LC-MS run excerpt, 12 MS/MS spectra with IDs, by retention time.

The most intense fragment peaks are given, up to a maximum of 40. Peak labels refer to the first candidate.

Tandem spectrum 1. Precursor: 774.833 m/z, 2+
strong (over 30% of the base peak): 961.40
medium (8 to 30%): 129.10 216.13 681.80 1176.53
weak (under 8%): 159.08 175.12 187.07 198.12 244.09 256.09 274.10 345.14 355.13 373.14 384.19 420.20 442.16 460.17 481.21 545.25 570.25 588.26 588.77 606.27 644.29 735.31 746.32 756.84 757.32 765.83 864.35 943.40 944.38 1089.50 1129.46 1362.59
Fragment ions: [(175.12, "y1 +R"), (420.20, "y3 +MN"), (606.27, "y5 +GE"), (735.31, "y6 +E"), (864.35, "y7 +E"), (961.40, "y8 +P"), (481.21, "y8++"), (1089.50, "y9 +K"), (545.25, "y9++"), (1176.53, "y10 +S"), (588.77, "y10++"), (1362.59, "y12 +GE"), (681.80, "y12++"), (746.32, "y13++ +E"), (187.07, "b2 +GE"), (244.09, "b3 +G"), (373.14, "b4 +E"), (460.17, "b5 +S"), (588.26, "b6 +K"), (943.40, "b9 +PEE"), (1129.46, "b11 +GE"), (944.38, "y8-NH3"), (644.29, "y11-H2O++"), (355.13, "b4-H2O"), (442.16, "b5-H2O"), (570.25, "b6-H2O"), (159.08, "a2"), (345.14, "a4"), (765.83, "precursor-H2O++"), (198.12, "internal-SK-H2O"), (216.13, "internal-SK"), (256.09, "internal-GES-H2O"), (274.10, "internal-GES")]
First choice: GEGESKPEEGEMNR
Posterior probability: 99%
Could also be: nothing close
Explained intensity: 93%; Bond coverage: 11 of 13; Protein match: Uncharacterized protein (TGME49_217680, S8EUV4); Neutral mass: 1547.651 Da; Order not shown by the fragments: G10-E11, M12-N13

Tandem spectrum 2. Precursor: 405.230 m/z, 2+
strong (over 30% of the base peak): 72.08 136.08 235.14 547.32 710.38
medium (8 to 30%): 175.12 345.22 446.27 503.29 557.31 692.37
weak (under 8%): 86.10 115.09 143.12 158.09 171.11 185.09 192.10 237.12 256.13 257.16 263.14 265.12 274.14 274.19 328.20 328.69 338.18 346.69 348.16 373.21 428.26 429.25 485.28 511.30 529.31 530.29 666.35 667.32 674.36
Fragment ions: [(175.12, "y1 +R"), (274.19, "y2 +V"), (345.22, "y3 +A"), (446.27, "y4 +T"), (547.32, "y5 +T"), (710.38, "y6 +Y"), (263.14, "b2 +VY"), (158.09, "y1-NH3"), (257.16, "y2-NH3"), (328.20, "y3-NH3"), (428.26, "y4-H2O"), (429.25, "y4-NH3"), (529.31, "y5-H2O"), (530.29, "y5-NH3"), (692.37, "y6-H2O"), (346.69, "y6-H2O++"), (235.14, "a2"), (143.12, "internal-AV-CO"), (171.11, "internal-AV"), (237.12, "internal-YT-CO"), (256.13, "internal-TTA-H2O"), (265.12, "internal-YT"), (274.14, "internal-TTA"), (373.21, "internal-TTAV"), (72.08, "imm V"), (136.08, "imm Y")]
First choice: VYTTAVR
Posterior probability: 99%
Could also be: nothing close
Explained intensity: 90%; Bond coverage: 6 of 6; Protein match: Rhoptry metalloprotease toxolysin TLN1 (TLN1, S8G9G0); Neutral mass: 808.445 Da; Order not shown by the fragments: none

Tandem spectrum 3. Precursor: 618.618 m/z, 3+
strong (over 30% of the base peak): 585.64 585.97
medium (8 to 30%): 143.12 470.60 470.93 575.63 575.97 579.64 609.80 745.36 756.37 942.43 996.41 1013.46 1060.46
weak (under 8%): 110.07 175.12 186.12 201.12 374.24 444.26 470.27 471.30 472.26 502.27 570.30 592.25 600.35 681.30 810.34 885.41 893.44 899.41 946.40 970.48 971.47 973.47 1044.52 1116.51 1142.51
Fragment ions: [(175.12, "y1 +R"), (502.27, "y5"), (745.36, "y7 +QD"), (973.47, "y9 +DL"), (1044.52, "y10 +A"), (681.30, "b8"), (810.34, "b9 +E"), (996.41, "b11 +AD"), (592.25, "b7-H2O"), (110.07, "imm H")]
First choice: GHGADATAEADLQDNAAAR
Posterior probability: 90%
Could also be: nothing close
Explained intensity: 18%; Bond coverage: 7 of 18; Protein match: Transmembrane protein (TGME49_293320, S8GVI5); Neutral mass: 1852.832 Da; Order not shown by the fragments: G1-A8, Q13-D14, N15-A18

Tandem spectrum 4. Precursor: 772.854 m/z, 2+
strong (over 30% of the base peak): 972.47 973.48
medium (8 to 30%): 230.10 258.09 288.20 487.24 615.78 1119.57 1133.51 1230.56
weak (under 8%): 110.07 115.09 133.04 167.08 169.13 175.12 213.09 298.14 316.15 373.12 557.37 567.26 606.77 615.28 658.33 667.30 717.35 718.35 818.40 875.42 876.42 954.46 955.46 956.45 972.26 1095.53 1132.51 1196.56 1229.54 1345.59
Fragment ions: [(175.12, "y1 +R"), (288.20, "y2 +L"), (717.35, "y6"), (818.40, "y7 +T"), (875.42, "y8 +G"), (972.47, "y9 +P"), (1132.51, "y10 +C(cam)"), (1229.54, "y11 +P"), (615.28, "y11++"), (316.15, "b3 +LSD"), (954.46, "y9-H2O"), (955.46, "y9-NH3"), (606.77, "y11-NH3++"), (298.14, "b3-H2O"), (373.12, "internal-DPC(cam)"), (133.04, "imm C(cam)")]
First choice: LSDPC(cam)PGTANEDLR
Posterior probability: 99%
Could also be: nothing close
Explained intensity: 34%; Bond coverage: 8 of 13; Protein match: Cysteine repeat modular protein B (TGRH88_015880, A0A7J6KC99); Neutral mass: 1543.693 Da; Order not shown by the fragments: L1-D3, A9-D12

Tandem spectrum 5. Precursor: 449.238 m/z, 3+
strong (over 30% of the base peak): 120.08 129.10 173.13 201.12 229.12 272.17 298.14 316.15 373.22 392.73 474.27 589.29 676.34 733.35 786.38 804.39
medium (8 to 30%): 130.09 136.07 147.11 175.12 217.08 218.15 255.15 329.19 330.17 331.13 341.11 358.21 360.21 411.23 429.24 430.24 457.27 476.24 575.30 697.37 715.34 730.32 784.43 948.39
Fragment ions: [(175.12, "y1 +R"), (272.17, "y2 +P"), (373.22, "y3 +T"), (474.27, "y4 +T"), (589.29, "y5 +D"), (733.35, "y7 +GS"), (804.39, "y8 +A"), (229.12, "b2 +VE"), (316.15, "b3 +S"), (429.24, "b4 +I"), (255.15, "y2-NH3"), (715.34, "y7-H2O"), (786.38, "y8-H2O"), (298.14, "b3-H2O"), (411.23, "b4-H2O"), (201.12, "a2"), (217.08, "internal-ES"), (330.17, "internal-ESI"), (331.13, "internal-AGSD")]
First choice: VESIIAGSDTTPR
Posterior probability: 99%
Could also be: nothing close
Explained intensity: 57%; Bond coverage: 10 of 12; Neutral mass: 1344.692 Da; Order not shown by the fragments: V1-E2, G7-S8

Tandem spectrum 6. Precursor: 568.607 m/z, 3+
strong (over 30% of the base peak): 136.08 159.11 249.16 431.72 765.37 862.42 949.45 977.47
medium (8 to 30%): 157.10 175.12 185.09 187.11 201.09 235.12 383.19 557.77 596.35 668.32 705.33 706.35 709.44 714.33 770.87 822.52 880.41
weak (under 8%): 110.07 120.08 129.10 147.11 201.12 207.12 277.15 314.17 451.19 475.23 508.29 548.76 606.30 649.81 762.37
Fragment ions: [(175.12, "y1 +R"), (706.35, "y6"), (880.41, "y8 +SS"), (977.47, "y9 +P"), (557.77, "y10++ +H"), (606.30, "y11++ +P"), (649.81, "y12++ +S"), (714.33, "y13++ +E"), (770.87, "y14++ +L"), (277.15, "b2 +YL"), (548.76, "y10-H2O++"), (705.33, "y13-H2O++"), (762.37, "y14-NH3++"), (249.16, "a2"), (157.10, "internal-SP-CO"), (185.09, "internal-SP"), (207.12, "internal-PH-CO"), (235.12, "internal-PH"), (451.19, "internal-ESPH"), (110.07, "imm H"), (120.08, "imm F"), (136.08, "imm Y")]
First choice: YLESPHPSSPSEFAR
Posterior probability: 99%
Could also be: nothing close
Explained intensity: 49%; Bond coverage: 9 of 14; Protein match: Folate-binding protein YgfZ protein (TGME49_267560, S8EYW2); Neutral mass: 1702.799 Da; Order not shown by the fragments: P10-A14
Likely interfering peptide: SVSPPC(cam)YLGR/2 at m/z 568.28, with b2 187.11, y4 508.29, y5 668.32, y6 765.37, y7 862.42, y8 949.45

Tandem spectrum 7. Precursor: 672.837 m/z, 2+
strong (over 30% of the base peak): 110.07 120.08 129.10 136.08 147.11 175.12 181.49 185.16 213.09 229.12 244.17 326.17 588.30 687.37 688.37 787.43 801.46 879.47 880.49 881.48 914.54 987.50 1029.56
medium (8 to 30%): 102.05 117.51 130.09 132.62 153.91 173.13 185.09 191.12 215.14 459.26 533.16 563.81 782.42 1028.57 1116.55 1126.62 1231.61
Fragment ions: [(175.12, "y1 +R"), (688.37, "y6"), (787.43, "y7 +V"), (987.50, "y9 +AE"), (1116.55, "y10 +E"), (229.12, "b2 +LD"), (102.05, "imm E")]
First choice: LDEAEVAEELAR
Posterior probability: 90%
Could also be: nothing close
Explained intensity: 20%; Bond coverage: 5 of 11; Neutral mass: 1343.659 Da; Order not shown by the fragments: L1-D2, A4-E5, A7-A11

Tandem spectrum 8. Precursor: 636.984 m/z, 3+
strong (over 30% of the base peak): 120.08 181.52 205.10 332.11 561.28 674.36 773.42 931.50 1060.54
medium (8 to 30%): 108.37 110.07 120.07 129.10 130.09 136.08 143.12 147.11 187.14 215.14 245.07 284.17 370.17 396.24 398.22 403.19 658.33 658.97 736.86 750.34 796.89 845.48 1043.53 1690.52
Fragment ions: [(147.11, "y1 +K"), (284.17, "y2 +H"), (398.22, "y3 +N"), (561.28, "y4 +Y"), (674.36, "y5 +I"), (773.42, "y6 +V"), (931.50, "y8 +SA"), (1060.54, "y9 +E"), (205.10, "b2 +FG"), (750.34, "b7"), (129.10, "y1-H2O"), (130.09, "y1-NH3"), (1043.53, "y9-NH3"), (736.86, "y13-H2O++"), (187.14, "internal-LT-CO"), (215.14, "internal-LT"), (332.11, "internal-SED"), (110.07, "imm H"), (120.08, "imm F"), (136.08, "imm Y")]
First choice: FGLTSEDVESAVIYNHK
Posterior probability: 99%
Could also be: nothing close
Explained intensity: 73%; Bond coverage: 10 of 16; Protein match: Uncharacterized protein (TGME49_215430, A0A125YME7); Neutral mass: 1907.930 Da; Order not shown by the fragments: F1-G2, L3-D7, S10-A11

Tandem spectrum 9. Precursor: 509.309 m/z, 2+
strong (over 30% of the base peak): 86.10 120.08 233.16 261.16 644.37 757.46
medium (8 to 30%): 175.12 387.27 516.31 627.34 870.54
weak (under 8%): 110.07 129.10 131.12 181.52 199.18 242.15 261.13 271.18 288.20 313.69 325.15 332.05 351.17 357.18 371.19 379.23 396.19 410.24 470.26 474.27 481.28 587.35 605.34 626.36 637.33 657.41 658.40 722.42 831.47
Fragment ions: [(175.12, "y1 +R"), (288.20, "y2 +I"), (387.27, "y3 +V"), (516.31, "y4 +E"), (644.37, "y5 +Q"), (757.46, "y6 +I"), (379.23, "y6++"), (870.54, "y7 +L"), (261.16, "b2 +FL"), (271.18, "y2-NH3"), (626.36, "y5-H2O"), (627.34, "y5-NH3"), (313.69, "y5-H2O++"), (233.16, "a2"), (242.15, "internal-IQ"), (357.18, "internal-QEV"), (371.19, "internal-IQE"), (470.26, "internal-IQEV"), (86.10, "imm L/I"), (120.08, "imm F")]
First choice: FLIQEVIR
Posterior probability: 99%
Could also be: nothing close
Explained intensity: 90%; Bond coverage: 7 of 7; Protein match: isoleucine--tRNA ligase (TGME49_207640, S8FC74); Neutral mass: 1016.603 Da; Order not shown by the fragments: none

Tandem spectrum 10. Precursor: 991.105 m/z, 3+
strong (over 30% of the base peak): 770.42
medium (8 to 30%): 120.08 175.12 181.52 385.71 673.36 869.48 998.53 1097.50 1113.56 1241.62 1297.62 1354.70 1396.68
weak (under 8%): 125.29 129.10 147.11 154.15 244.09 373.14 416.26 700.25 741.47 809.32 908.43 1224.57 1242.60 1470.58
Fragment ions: [(175.12, "y1 +R"), (416.26, "y3 +LQ"), (673.36, "y6 +GAE"), (770.42, "y7 +P"), (385.71, "y7++"), (869.48, "y8 +V"), (998.53, "y9 +E"), (1113.56, "y10 +D"), (1241.62, "y11 +Q"), (1354.70, "y12 +L"), (700.25, "b12++"), (809.32, "b14++ +AF"), (1224.57, "y11-NH3"), (244.09, "internal-QD"), (373.14, "internal-QDE"), (120.08, "imm F")]
First choice: M(ox)TGDSC(cam)DTREETAFLQDEVPGAELQR
Posterior probability: 90%
Could also be: nothing close
Explained intensity: 75%; Bond coverage: 10 of 25; Protein match: SAG-related sequence SRS44 (SRS44, S8EZL1); Neutral mass: 2970.293 Da; Order not shown by the fragments: M1-T12, A13-F14, G21-E23, L24-Q25

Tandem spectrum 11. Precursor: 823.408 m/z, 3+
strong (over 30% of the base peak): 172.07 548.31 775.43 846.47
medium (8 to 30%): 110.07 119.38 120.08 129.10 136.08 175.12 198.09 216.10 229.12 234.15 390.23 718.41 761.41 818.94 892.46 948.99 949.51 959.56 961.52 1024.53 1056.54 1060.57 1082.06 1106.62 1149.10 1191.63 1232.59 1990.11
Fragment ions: [(234.15, "y2 +SK"), (390.23, "y4 +GV"), (548.31, "y6 +SA"), (718.41, "y8 +GI"), (775.43, "y9 +G"), (846.47, "y10 +A"), (959.56, "y11 +L"), (1106.62, "y12 +F"), (761.41, "y16++"), (172.07, "b2 +GN"), (129.10, "y1-H2O"), (198.09, "internal-SQ-H2O"), (216.10, "internal-SQ"), (120.08, "imm F")]
First choice: GNADSQLM(ox)NTAKDFLAGGISAGVSK
Posterior probability: 90%
Could also be: nothing close
Explained intensity: 63%; Bond coverage: 10 of 24; Protein match: ADP/ATP translocase (TGME49_249900, A0A125YLS6); Neutral mass: 2467.202 Da; Order not shown by the fragments: G1-N2, A3-N9, T10-D13, G18-I19, S20-A21, G22-V23, S24-K25

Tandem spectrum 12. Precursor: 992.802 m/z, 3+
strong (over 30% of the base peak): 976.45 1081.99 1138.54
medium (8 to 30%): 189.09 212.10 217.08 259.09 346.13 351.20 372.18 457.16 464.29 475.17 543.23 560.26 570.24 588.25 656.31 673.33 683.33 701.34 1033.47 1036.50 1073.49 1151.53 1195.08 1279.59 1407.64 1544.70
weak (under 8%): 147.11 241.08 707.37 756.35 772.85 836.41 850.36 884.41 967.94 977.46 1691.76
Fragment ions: [(147.11, "y1 +K"), (351.20, "y3 +GF"), (464.29, "y4 +I"), (707.37, "y6 +NE"), (1036.50, "y9 +AEE"), (1151.53, "y10 +D"), (1279.59, "y11 +Q"), (1407.64, "y12 +Q"), (1544.70, "y13 +H"), (772.85, "y13++"), (1691.76, "y14 +F"), (976.45, "y16++ +PY"), (1033.47, "y17++ +N"), (1081.99, "y18++ +P"), (1138.54, "y19++ +L"), (1195.08, "y20++ +L"), (217.08, "b2 +SE"), (346.13, "b3 +E"), (475.17, "b4 +E"), (588.25, "b5 +L"), (701.34, "b6 +L"), (967.94, "y16-NH3++"), (1073.49, "y18-NH3++"), (457.16, "b4-H2O"), (570.24, "b5-H2O"), (683.33, "b6-H2O"), (189.09, "a2"), (560.26, "a5"), (212.10, "internal-PN"), (241.08, "internal-EE-H2O"), (259.09, "internal-EE"), (372.18, "internal-EEL"), (756.35, "internal-PNPYFH")]
First choice: SEEELLLPNPYFHQQDAEENEIGFK
Posterior probability: 99%
Could also be: nothing close
Explained intensity: 92%; Bond coverage: 18 of 24; Protein match: Trypsin domain-containing protein (TGME49_262920, S8F4S0); Neutral mass: 2975.384 Da; Order not shown by the fragments: S1-E2, P10-Y11, A17-E19, N20-E21, G23-F24

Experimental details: Sampled organism(s): Toxoplasma gondii ME49. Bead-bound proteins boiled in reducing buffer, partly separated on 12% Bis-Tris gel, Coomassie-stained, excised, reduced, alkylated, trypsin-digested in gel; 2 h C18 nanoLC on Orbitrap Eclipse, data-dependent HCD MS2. enzyme=trypsin. Acquired on Orbitrap Eclipse.